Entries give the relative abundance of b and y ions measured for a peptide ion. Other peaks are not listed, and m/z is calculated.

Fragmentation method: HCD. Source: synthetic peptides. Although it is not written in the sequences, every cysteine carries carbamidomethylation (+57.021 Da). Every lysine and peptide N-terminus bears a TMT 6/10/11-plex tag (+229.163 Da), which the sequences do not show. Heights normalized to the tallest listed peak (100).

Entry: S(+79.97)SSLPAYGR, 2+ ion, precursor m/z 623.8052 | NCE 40
- 175.119 (60) [y1],
- 232.140 (16) [y2],
- 282.150 (4) [y5++],
- 395.204 (12) [y3],
- 397.169 (18) [b1],
- 466.241 (7) [y4],
- 484.201 (3) [b2],
- 563.294 (100) [y5],
- 571.233 (7) [b3],
- 676.378 (23) [y6],
- 684.317 (23) [b4],
- 763.410 (23) [y7],
- 850.442 (42) [y8],
- 852.407 (16) [b6]

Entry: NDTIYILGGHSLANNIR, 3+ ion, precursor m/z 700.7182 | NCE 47
- 175.119 (29) [y1],
- 288.203 (6) [y2],
- 344.213 (13) [b1],
- 402.246 (4) [y3],
- 459.240 (77) [b2],
- 560.288 (100) [b3],
- 587.326 (11) [y5],
- 673.372 (76) [b4],
- 700.410 (11) [y6],
- 757.414 (1) [b12++],
- 787.442 (19) [y7],
- 836.435 (30) [b5],
- 924.501 (2) [y8],
- 949.519 (5) [b6],
- 981.522 (1) [y9],
- 1038.544 (6) [y10],
- 1151.628 (3) [y11]

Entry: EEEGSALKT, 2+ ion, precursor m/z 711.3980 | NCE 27
- 331.226 (3) [y4++],
- 359.213 (17) [b1],
- 477.323 (13) [y2],
- 488.255 (18) [b2],
- 590.407 (9) [y3],
- 617.298 (24) [b3],
- 651.869 (100) [b8++],
- 674.319 (6) [b4],
- 748.477 (7) [y5],
- 761.352 (8) [b5],
- 805.498 (28) [y6],
- 832.389 (13) [b6],
- 934.541 (19) [y7],
- 945.473 (15) [b7],
- 1063.583 (20) [y8]

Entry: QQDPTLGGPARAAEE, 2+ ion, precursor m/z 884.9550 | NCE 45
- 148.060 (3) [y1],
- 277.103 (1) [y2],
- 358.229 (64) [b1],
- 429.209 (2) [y9++],
- 486.287 (29) [b2],
- 575.278 (5) [y5],
- 601.314 (100) [b3],
- 646.315 (2) [y6],
- 675.870 (2) [b11++],
- 698.367 (3) [b4],
- 743.368 (5) [y7],
- 799.415 (12) [b5],
- 800.390 (7) [y8],
- 857.411 (10) [y9],
- 912.499 (5) [b6],
- 969.520 (5) [b7],
- 970.495 (6) [y10],
- 1026.542 (9) [b8],
- 1071.543 (3) [y11],
- 1168.596 (59) [y12]

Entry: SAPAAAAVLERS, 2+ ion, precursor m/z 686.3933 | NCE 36
- 262.151 (40) [y2],
- 317.202 (89) [b1],
- 388.239 (100) [b2],
- 391.194 (5) [y3],
- 485.292 (2) [b3],
- 504.278 (4) [y4],
- 556.329 (15) [b4],
- 603.346 (5) [y5],
- 627.366 (24) [b5],
- 674.383 (5) [y6],
- 698.403 (25) [b6],
- 745.420 (5) [y7],
- 769.441 (35) [b7],
- 816.457 (5) [y8],
- 868.509 (18) [b8],
- 887.495 (5) [y9],
- 981.593 (2) [b9],
- 984.547 (29) [y10],
- 1055.584 (7) [y11],
- 1110.636 (5) [b10]

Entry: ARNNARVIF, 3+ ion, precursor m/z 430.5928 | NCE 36
- 166.086 (100) [y1],
- 229.158 (31) [b2++],
- 279.170 (14) [y2],
- 301.207 (28) [b1],
- 343.201 (34) [b4++],
- 378.719 (52) [b5++],
- 456.770 (17) [b6++],
- 506.304 (14) [b7++],
- 605.377 (24) [y5],
- 719.420 (17) [y6],
- 756.431 (10) [b5],
- 833.463 (17) [y7]